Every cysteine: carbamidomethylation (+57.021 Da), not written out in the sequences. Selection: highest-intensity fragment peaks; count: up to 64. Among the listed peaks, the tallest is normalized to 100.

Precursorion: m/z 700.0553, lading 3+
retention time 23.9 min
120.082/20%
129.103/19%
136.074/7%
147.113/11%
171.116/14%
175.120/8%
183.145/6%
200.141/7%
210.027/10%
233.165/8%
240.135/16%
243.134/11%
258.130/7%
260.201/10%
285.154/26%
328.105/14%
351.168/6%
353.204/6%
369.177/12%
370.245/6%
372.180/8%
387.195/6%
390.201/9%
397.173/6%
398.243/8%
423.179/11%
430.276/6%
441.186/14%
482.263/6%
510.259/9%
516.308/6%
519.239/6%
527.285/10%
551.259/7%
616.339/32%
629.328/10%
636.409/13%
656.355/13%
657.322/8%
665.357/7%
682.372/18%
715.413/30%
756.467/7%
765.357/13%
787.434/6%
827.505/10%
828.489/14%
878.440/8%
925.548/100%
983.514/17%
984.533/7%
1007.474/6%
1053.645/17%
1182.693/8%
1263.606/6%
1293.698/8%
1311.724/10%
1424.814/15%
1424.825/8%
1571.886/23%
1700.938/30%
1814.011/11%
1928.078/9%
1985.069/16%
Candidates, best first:
#1 LGNLEFLEEKPLVGEALAR - likely, 65%
#2 IGNLEFLEEKPLVGEALAR - long shot, 35%
Mass alone cannot separate the I and L versions.
Annotated peaks, taking the likeliest candidate:
120.082 → F immonium
171.116 → b2
175.120 → y1
243.134 → LE internal
285.154 → b3
370.245 → a4
372.180 → LEE internal
390.201 → LEF internal
398.243 → b4
430.276 → y4
510.259 → b5-NH3
527.285 → b5
616.339 → y6
656.355 → y12++
657.322 → b6-NH3
715.413 → y7
787.434 → b7
828.489 → y8
925.548 → y9
984.533 → y18-NH3++
1053.645 → y10
1182.693 → y11
1293.698 → y12-H2O
1311.724 → y12
1424.814 → y13
1571.886 → y14
1700.938 → y15
1814.011 → y16
1928.078 → y17
1985.069 → y18

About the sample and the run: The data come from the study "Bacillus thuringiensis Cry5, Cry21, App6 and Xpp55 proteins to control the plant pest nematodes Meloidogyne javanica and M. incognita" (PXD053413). This sample is of Bacillus thuringiensis origin. Digestion of the proteins employed trypsin. Mass spectrometer: TripleTOF 6600.